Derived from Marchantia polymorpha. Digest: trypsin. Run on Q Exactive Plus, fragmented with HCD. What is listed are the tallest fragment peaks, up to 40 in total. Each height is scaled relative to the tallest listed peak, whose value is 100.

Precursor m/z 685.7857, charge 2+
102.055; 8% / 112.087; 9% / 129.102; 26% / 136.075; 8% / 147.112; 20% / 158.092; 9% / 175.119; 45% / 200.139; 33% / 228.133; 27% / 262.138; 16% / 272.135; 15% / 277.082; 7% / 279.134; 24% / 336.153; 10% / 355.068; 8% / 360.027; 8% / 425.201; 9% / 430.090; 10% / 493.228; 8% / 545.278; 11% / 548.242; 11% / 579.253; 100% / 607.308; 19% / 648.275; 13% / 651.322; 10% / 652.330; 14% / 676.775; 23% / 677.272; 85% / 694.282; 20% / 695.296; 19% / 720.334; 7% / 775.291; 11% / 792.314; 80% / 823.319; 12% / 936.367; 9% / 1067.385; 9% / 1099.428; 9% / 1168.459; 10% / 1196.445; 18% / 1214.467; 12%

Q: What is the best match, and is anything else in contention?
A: RDFEEN(deam)GSMER, probability 0.99

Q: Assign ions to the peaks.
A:
102.055 imm E
112.087 imm R-NH3
158.092 y1-NH3
175.119 y1
272.135 b2
548.242 b4
579.253 y5
676.775 p-H2O(2+)
677.272 p-NH3(2+)
694.282 y6
775.291 b6-NH3
792.314 b6
823.319 y7
936.367 b8
1099.428 y9
1168.459 a10
1196.445 b10
1214.467 y10

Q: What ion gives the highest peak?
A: Ion y5 is the peak at m/z 579.253: the last 5 residues (GSMER), charge 1+.

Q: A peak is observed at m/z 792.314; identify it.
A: m/z 792.314 = b6; the first 6 residues (RDFEEN), charge 1+.

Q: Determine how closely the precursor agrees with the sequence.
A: Against the calculated m/z of 685.7857, the error is 0.0 ppm.